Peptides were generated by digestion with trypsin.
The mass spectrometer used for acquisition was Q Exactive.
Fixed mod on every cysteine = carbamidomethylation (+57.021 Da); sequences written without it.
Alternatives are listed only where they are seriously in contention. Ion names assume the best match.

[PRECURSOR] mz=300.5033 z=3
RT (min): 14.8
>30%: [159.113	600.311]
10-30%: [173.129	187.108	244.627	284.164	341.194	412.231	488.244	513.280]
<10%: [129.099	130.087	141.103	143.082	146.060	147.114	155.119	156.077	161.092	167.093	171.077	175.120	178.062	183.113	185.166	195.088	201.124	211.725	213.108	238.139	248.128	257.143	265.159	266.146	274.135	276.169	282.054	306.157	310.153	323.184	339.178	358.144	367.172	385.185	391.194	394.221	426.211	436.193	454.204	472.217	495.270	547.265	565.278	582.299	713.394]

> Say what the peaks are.
147.114 (y1 +K) | 341.194 (y3 +GH) | 412.231 (y4 +A) | 513.280 (y5 +T) | 257.143 (y5^2) | 600.311 (y6 +S) | 713.394 (y7 +I) | 187.108 (b2 +SV) | 130.087 (y1-17) | 323.184 (y3-18) | 394.221 (y4-18) | 495.270 (y5-18) | 582.299 (y6-18) | 159.113 (a2) | 167.093 (GH-28 internal) | 173.129 (IS-28 internal) | 183.113 (IS-18 internal) | 195.088 (GH internal) | 201.124 (IS internal) | 367.172 (TAGH internal)

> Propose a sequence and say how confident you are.
#1 SVISTAGHK | 99%

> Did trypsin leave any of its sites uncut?
No missed sites.

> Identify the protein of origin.
Glutamate dehydrogenase (BruAb1_0222, Q57FF3), residues 265 to 273.